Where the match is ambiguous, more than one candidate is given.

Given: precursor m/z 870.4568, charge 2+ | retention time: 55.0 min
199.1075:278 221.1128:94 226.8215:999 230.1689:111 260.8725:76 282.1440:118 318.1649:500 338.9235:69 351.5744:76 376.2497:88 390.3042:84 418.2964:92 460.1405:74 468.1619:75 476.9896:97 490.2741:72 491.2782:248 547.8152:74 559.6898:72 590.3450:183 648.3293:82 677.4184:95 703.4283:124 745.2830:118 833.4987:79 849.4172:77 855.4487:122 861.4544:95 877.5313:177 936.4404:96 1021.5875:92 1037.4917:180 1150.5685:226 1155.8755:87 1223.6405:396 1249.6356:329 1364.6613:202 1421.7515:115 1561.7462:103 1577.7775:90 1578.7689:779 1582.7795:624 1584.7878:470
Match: (+304.21)-ADVLTSSNLGESSR
P(correct): 99%
Mods: a TMTpro tag on the N-terminus
Formula: C65[13C]7H123N19[15N]2O28
Calculated mass: 1738.9022 Da
Bonds covered: 6 of 13
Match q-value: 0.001
Protein: Negative regulator of flagellin synthesis (flgM, Q6MQD5)
Protein positions: 38-51
Neutral mass: 1738.899 Da
Order not fixed by the main ion series: S6-N8, L9-R14
Explained peaks: 648.3293 is y(6) | 936.4404 is y(9) | 1037.4917 is y(10) | 1150.5685 is y(11) | 1249.6356 is y(12) | 1364.6613 is y(13) | 376.2497 is b(1) | 491.2782 is b(2) | 590.3450 is b(3) | 703.4283 is b(4) | 861.4544 is precursor-18^2
Probably co-isolated: (+304.21)-LGTTTVGSSDPTPTT, 2+, precursor 869.95. Ions: 221.1128 is y(2) | 318.1649 is y(3) | 677.4184 is b(4) | 877.5313 is b(6) | 1021.5875 is b(8) | 1223.6405 is b(10)

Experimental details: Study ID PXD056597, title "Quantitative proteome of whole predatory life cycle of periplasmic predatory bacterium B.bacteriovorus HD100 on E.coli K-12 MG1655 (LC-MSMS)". The specimen is from Bdellovibrio bacteriovorus HD100. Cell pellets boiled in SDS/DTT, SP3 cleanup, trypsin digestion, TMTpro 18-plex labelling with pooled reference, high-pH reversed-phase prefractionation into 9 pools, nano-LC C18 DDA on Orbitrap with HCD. Sample details: strain: HD100 and K-12 MG1655; material: cell pellet; genotype: wild type; medium: Ca/HEPES buffer. The protein sample was treated with trypsin for digestion. Analysis was carried out on Orbitrap Fusion Lumos.